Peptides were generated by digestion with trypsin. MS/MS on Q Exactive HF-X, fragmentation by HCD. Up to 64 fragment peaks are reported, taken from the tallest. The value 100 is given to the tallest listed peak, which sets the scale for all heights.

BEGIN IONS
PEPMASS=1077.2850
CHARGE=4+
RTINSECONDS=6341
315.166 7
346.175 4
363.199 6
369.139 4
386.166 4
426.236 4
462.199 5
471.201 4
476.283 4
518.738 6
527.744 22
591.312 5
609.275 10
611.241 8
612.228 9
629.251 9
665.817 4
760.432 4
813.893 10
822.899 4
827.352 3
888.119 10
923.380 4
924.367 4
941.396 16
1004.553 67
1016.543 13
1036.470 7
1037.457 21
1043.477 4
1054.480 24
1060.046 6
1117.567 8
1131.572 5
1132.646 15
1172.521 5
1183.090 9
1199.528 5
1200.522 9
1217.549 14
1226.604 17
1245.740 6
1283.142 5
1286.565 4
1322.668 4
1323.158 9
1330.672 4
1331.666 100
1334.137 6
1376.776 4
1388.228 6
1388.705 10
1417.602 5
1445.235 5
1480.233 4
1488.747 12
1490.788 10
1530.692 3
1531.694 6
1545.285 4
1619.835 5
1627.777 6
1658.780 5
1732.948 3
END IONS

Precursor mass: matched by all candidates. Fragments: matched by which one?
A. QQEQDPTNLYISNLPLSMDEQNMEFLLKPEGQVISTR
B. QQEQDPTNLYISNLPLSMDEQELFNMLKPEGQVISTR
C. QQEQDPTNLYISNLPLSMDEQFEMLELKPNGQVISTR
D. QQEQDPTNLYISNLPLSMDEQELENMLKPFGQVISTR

(D)

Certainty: very strong
Peak annotations: 363.199 y3 +STR, 476.283 y4 +I, 760.432 y7 +GQV, 1004.553 y9 +PF, 1132.646 y10 +K, 1245.740 y11 +L, 1376.776 y12 +M, 1619.835 y14 +EN, 1732.948 y15 +L, 1060.046 y18(2+) +EQE, 1117.567 y19(2+) +D, 1183.090 y20(2+) +M, 1226.604 y21(2+) +S, 1283.142 y22(2+) +L, 1331.666 y23(2+) +P, 888.119 y23(3+), 1388.228 y24(2+) +L, 1445.235 y25(2+) +N, 1488.747 y26(2+) +S, 1545.285 y27(2+) +I, 386.166 b3 +QQE, 629.251 b5 +QD, 827.352 b7 +PT, 941.396 b8 +N, 1054.480 b9 +L, 1217.549 b10 +Y, 1531.694 b13 +ISN, 346.175 y3-17, 1322.668 y23-18(2+), 1323.158 y23-17(2+), 1480.233 y26-17(2+), 369.139 b3-17, 611.241 b5-18, 612.228 b5-17, 923.380 b8-18, 924.367 b8-17, 1036.470 b9-18, 1037.457 b9-17, 1199.528 b10-18, 1200.522 b10-17, 1627.777 b14-17, 315.166 internal ISN, 426.236 internal PTNL